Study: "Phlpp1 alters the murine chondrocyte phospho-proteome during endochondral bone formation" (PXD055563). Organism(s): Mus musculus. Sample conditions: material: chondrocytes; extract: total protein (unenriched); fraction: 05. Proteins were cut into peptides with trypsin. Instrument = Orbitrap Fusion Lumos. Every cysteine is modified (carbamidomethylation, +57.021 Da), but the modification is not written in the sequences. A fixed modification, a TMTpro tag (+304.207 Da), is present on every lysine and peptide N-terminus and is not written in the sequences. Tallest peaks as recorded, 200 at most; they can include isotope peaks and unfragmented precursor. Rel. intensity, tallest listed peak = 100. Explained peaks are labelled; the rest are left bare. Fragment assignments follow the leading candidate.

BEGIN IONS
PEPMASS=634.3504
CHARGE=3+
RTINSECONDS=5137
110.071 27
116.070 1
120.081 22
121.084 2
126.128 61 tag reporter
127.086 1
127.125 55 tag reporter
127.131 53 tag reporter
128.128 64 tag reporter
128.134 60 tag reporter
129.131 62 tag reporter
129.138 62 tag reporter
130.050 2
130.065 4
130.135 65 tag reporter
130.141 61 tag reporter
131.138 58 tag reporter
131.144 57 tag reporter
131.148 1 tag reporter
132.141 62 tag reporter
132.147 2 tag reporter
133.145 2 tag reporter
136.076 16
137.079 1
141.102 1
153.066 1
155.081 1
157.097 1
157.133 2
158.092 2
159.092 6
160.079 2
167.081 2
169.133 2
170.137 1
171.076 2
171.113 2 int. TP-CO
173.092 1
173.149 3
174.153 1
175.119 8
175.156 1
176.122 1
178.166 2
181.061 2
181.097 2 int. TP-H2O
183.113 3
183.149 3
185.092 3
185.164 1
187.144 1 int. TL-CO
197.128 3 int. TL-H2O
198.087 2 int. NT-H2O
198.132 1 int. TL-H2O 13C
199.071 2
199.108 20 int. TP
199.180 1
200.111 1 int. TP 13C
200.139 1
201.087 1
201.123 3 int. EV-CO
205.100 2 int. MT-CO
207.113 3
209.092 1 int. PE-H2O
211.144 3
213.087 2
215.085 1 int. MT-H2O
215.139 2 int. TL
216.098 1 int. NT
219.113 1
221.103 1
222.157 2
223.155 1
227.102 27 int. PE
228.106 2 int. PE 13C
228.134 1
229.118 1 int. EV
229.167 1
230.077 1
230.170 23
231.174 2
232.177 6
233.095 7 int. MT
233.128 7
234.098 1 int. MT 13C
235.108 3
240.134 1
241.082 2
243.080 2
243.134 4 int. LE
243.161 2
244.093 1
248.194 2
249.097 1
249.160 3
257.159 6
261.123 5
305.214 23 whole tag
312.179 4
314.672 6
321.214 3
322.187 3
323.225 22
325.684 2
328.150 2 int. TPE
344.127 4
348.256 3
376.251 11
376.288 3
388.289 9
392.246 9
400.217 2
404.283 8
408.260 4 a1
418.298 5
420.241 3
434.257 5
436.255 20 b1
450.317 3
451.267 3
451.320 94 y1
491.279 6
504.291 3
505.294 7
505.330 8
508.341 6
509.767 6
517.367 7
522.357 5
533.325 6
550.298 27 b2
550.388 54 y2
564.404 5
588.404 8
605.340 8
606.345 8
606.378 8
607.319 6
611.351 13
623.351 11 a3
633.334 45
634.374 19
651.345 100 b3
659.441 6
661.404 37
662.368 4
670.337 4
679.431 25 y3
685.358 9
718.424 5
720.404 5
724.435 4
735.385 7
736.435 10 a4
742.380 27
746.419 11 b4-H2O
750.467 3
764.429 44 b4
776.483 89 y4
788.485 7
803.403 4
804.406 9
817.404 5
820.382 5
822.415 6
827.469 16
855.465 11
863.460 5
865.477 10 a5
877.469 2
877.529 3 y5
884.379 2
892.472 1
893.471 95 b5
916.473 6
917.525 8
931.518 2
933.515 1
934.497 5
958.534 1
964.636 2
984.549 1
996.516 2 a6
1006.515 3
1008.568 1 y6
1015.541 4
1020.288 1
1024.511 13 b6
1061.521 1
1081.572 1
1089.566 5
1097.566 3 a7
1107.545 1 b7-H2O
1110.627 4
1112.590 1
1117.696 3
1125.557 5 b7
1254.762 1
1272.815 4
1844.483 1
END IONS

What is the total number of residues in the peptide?
11 residues in total.

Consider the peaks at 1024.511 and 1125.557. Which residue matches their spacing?
The gap amounts to 101.046; the matching residue is threonine (T) at residue mass 101.048.

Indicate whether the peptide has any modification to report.
Modifications to report: none.

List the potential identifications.
MNTLEMTPEVK
Est. probability: 99%

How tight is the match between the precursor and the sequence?
Error -0.1 ppm vs. calculated m/z 634.3504.